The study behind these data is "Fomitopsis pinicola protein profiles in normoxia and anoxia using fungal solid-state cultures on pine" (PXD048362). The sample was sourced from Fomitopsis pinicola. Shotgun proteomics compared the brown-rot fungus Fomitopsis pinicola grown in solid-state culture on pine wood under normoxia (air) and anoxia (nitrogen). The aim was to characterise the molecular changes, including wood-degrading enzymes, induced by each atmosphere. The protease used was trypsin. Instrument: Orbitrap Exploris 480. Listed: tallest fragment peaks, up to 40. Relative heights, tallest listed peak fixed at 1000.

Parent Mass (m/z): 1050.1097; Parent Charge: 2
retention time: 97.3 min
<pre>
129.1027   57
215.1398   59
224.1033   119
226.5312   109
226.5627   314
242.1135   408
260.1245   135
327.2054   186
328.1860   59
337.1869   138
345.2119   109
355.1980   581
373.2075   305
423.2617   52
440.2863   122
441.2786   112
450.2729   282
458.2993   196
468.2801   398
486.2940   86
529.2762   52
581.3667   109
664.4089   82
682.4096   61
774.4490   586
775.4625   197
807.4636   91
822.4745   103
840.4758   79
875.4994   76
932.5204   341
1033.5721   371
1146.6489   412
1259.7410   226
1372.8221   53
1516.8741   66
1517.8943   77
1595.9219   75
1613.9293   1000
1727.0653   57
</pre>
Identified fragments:
450.2729  y4+
774.4490  y8+
875.4994  y9+
932.5204  y10+
1033.5721  y11+
1146.6489  y12+
1259.7410  y13+
1372.8221  y14+
1516.8741  y16+
1613.9293  y17+
807.4636  y17++
260.1245  b3+
373.2075  b4+
486.2940  b5+
840.4758  b9+
129.1027  y1-H2O+
1595.9219  y17-H2O+
242.1135  b3-H2O+
355.1980  b4-H2O+
468.2801  b5-H2O+
822.4745  b9-H2O+
345.2119  a4+
458.2993  a5+
215.1398  int. TL
529.2762  int. PAGVGF
581.3667  int. PGSLIL
Candidates:
  GTTLLPGSLILTGTPAGVGFVK (0.99)
Modified residues: none | Elemental formula: C97H163N23O28 | Calculated monoisotopic mass: 2098.2038 Da | Matched intensity: 79% | Bonds covered: 12 of 21 | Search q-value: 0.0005 | Observed mass: 2098.205 Da | Order not fixed by the main ion series: G1-T3, G7-S8, P15-V18, G19-K22